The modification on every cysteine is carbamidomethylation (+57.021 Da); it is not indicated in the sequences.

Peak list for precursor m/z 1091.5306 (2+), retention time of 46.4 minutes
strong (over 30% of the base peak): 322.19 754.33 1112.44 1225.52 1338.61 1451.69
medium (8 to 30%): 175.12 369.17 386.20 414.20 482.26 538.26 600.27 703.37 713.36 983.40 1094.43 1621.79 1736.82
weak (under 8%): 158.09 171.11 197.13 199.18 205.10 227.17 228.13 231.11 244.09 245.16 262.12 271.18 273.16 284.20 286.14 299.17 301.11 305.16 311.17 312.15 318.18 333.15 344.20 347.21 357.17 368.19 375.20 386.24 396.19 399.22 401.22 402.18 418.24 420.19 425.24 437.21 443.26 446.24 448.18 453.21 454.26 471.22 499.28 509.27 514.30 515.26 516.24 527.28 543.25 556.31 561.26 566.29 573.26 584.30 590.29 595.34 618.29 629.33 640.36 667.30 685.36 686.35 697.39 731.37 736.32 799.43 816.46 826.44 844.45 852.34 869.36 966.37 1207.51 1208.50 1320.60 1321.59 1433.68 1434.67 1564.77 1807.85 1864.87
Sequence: FGIGADGLILLENDSETDFR
Probability correct: 0.99
Calculated mass: 2181.0590 Da; Share of listed intensity explained: 78%; Cleavages seen: 18 of 19; Protein: Diaminopimelate epimerase (dapF, A5FP09); Precursor neutral mass: 2181.047 Da; Order taken from the database: F1-G2
Labelled peaks: 158.09: y1-NH3; 171.11: internal GI; 175.12: y1; 199.18: internal LI-CO; 205.10: b2; 227.17: internal LI; 228.13: internal GIG; 244.09: internal EN; 284.20: internal GLI; 286.14: internal DGL; 299.17: internal GIGA; 301.11: internal GADG; 305.16: y2-NH3; 318.18: b3; 322.19: y2; 347.21: a4; 357.17: internal LEN; 375.20: b4; 399.22: internal DGLI; 418.24: a5; 420.19: y3-NH3; 437.21: y3; 446.24: b5; 538.26: y4; 543.25: b6-H2O; 561.26: b6; 590.29: a7; 600.27: b7-H2O; 618.29: b7; 667.30: y5; 703.37: a8; 713.36: b8-H2O; 731.37: b8; 736.32: y6-H2O; 754.33: y6; 816.46: a9; 826.44: b9-H2O; 844.45: b9; 852.34: y7-NH3; 869.36: y7; 966.37: y8-NH3; 983.40: y8; 1094.43: y9-H2O; 1112.44: y9; 1207.51: y10-H2O; 1208.50: y10-NH3; 1225.52: y10; 1320.60: y11-H2O; 1321.59: y11-NH3; 1338.61: y11; 1433.68: y12-H2O; 1434.67: y12-NH3; 1451.69: y12; 1564.77: y13; 1621.79: y14; 1736.82: y15; 1807.85: y16; 1864.87: y17

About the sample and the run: Sample from Flavobacterium johnsoniae UW101. Sample conditions: strain: UW101; material: soluble fraction; extract: SDS-PAGE gel bands, trypsin digest. Enzyme used for proteolysis: trypsin. Source instrument: Orbitrap Fusion Lumos.